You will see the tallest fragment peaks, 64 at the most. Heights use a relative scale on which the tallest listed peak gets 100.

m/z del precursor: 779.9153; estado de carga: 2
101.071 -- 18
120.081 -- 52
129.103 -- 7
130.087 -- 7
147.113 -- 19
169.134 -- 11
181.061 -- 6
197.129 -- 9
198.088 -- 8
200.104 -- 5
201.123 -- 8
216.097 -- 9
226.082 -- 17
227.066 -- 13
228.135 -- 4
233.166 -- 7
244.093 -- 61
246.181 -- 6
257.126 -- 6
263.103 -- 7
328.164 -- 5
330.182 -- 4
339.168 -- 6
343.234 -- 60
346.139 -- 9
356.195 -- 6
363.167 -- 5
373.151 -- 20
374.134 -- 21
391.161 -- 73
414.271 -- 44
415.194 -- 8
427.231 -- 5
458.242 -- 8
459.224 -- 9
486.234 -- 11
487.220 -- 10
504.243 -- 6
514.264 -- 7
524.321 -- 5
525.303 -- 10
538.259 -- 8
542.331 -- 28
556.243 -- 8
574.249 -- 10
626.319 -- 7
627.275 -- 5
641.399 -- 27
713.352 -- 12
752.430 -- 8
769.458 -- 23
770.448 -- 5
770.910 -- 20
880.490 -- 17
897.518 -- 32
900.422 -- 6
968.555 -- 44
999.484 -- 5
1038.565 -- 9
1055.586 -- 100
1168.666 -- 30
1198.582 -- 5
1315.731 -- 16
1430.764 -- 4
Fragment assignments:
147.113	y1
246.181	y2
343.234	y3
414.271	y4
542.331	y5
641.399	y6
769.458	y7
897.518	y8
968.555	y9
1055.586	y10
1168.666	y11
1315.731	y12
1430.764	y13
244.093	b2
391.161	b3
504.243	b4
129.103	y1-18
130.087	y1-17
525.303	y5-17
752.430	y7-17
880.490	y8-17
1038.565	y10-17
226.082	b2-18
227.066	b2-17
373.151	b3-18
374.134	b3-17
486.234	b4-18
487.220	b4-17
574.249	b5-17
900.422	b8-18
999.484	b9-18
1198.582	b11-18
101.071	a1
216.097	a2
363.167	a3
770.910	p-18(2+)
169.134	PV-28 internal
197.129	PV internal
200.104	AQ internal
201.123	LS internal
228.135	QV internal
257.126	QQ internal
263.103	DF internal
328.164	AQQ internal
356.195	QQV internal
415.194	SAQQ internal
427.231	AQQV internal
120.081	F immonium
Best hit: QDFLSAQQVQAPVK
Confidence in the match: high, 99%
Modifications: none | Backbone bonds with an ion: 13 of 13 | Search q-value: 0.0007 | Protein match: Protein-arginine deiminase type-4 (PADI4, Q9UM07) | Position in protein: 448-461

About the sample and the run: The enzyme used for digestion was trypsin. How were the spectra acquired? On Q Exactive, using HCD.